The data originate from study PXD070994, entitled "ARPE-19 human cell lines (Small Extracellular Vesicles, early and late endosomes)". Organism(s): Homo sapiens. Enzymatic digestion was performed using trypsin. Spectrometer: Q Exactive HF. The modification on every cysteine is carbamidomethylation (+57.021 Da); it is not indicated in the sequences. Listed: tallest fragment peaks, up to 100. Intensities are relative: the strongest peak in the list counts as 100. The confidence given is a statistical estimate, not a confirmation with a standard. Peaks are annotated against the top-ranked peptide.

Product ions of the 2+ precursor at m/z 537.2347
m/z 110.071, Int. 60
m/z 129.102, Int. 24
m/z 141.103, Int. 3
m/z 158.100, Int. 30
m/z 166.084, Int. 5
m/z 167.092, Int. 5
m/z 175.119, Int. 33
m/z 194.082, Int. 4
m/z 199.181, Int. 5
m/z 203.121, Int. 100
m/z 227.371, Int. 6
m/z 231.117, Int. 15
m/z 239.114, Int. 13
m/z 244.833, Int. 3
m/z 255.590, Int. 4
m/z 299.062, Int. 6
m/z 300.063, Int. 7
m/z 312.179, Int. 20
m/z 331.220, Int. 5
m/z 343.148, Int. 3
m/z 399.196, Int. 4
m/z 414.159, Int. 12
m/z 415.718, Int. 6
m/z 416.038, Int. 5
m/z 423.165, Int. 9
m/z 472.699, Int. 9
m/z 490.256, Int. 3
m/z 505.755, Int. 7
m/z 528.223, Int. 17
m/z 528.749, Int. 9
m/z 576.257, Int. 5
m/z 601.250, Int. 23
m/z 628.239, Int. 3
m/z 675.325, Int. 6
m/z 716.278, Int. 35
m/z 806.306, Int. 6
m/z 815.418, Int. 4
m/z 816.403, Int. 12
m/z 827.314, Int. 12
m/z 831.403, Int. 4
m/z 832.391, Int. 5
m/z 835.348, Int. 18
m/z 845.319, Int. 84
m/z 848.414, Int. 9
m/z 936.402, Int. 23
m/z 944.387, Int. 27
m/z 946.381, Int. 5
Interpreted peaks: {"175.119": "y(1)", "576.257": "y(5)", "675.325": "y(6)", "835.348": "y(7)", "936.402": "y(8)", "239.114": "b(2)", "399.196": "y(4)-NH3", "110.071": "Imm-H"}
Interpretation: HTCVCPSGR
Estimated probability: 99%
Modified residues: only the fixed ones; Calculated mass: 1072.4542 Da; Mass error: +0.6 ppm; Matched intensity: 23%; Precursor neutral mass: 1072.455 Da; Stretches of unproven order: C5-G8
Probably co-isolated: MVEDCEHR, charge 2, m/z 538.22; its peaks: b(2) 231.117, y(2) 312.179, y(4) 601.250, y(5) 716.278, y(6) 845.319, y(7) 944.387